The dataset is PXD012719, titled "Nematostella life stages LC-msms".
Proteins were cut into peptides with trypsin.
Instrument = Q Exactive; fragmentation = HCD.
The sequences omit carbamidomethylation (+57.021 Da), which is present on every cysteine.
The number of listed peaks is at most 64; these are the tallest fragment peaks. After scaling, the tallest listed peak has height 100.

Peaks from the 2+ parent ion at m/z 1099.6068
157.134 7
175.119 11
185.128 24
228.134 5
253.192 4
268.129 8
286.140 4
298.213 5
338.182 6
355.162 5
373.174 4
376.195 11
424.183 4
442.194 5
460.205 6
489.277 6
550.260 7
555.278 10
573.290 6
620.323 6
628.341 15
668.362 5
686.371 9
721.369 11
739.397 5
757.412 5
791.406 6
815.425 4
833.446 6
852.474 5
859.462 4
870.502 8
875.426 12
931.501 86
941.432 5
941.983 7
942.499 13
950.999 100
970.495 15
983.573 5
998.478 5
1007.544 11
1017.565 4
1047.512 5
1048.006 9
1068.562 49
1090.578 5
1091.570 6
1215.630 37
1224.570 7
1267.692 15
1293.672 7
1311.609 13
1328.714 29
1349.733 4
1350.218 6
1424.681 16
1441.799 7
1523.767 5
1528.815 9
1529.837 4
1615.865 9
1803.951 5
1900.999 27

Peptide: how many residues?
The peptide is 20 residues long.

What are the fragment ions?
y17 2+ 950.999
y8 931.501
y9 1068.562
y10 1215.630
y11 1328.714
y17 1900.999
b2 185.128
b12 1267.692
y17-NH3 2+ 942.499
y6 721.369
y1 175.119
y3 376.195
y18 2+ 1007.544
y14 1615.865
y13 1528.815
PST-H2O internal 268.129
b9 870.502
y12 1441.799
a2 157.134
y5 620.323
y4 489.277
PSTSS internal 460.205
PSTSSI internal 573.290
b3 298.213
y16 1803.951
b8-H2O 739.397
b9-H2O 852.474
b8 757.412
b10 983.573
PST internal 286.140
PSTS internal 373.174

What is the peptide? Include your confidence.
#1 IAIPSTSSILFHPLTMISNR: near certain